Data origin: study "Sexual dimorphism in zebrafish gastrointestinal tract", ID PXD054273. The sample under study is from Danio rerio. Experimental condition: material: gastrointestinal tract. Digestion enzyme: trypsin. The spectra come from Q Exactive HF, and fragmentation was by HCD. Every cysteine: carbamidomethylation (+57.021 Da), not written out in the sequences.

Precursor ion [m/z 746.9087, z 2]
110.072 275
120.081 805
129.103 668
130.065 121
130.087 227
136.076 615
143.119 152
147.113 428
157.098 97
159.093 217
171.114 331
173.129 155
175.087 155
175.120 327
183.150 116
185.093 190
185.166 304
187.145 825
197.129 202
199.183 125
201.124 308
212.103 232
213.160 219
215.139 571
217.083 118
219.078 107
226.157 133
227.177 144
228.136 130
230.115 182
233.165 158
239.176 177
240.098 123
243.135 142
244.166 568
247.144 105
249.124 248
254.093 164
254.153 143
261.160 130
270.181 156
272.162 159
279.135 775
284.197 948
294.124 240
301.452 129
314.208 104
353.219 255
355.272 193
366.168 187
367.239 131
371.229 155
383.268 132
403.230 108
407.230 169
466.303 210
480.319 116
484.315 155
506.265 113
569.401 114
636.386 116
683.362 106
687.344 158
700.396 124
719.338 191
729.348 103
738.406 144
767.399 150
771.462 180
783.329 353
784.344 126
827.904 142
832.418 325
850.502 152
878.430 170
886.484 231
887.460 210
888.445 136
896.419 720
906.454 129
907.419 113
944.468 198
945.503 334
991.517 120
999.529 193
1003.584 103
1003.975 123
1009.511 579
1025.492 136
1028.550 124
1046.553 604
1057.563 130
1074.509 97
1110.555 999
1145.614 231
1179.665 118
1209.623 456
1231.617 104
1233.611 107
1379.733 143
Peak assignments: y1 (147.113), y2 (244.166), y3 (407.230), y6 (783.329), y7 (896.419), y8 (1009.511), y9 (1110.555), y10 (1209.623), y12 (1379.733), b2 (171.114), b3 (284.197), b4 (383.268), b5 (484.315), y1-H2O (129.103), y1-NH3 (130.087), y2-H2O (226.157), y6-CH4SO (719.338), y7-CH4SO (832.418), y8-CH4SO (945.503), y9-CH4SO (1046.553), b5-H2O (466.303), a2 (143.119), a4 (355.272), precursor-NH3++ (738.406), int(GIV) (270.181), int(IVT) (314.208), int(GIVT) (371.229), Imm-Y (136.076)
Peptide: IGIVTILM(+15.99)NDYPK
Match probability: 99%
Runners-up: none close
Formula: C68H113N15O20S; Error: +1.4 ppm; Share of listed intensity explained: 43%; Bond coverage: 10 of 12; Source protein: Signal peptidase complex catalytic subunit SEC11 (sec11a, Q6DGR3); Observed mass: 1491.803 Da; Peptide ends: one end was not made by the enzyme; Residues the ladder does not order: M8-D10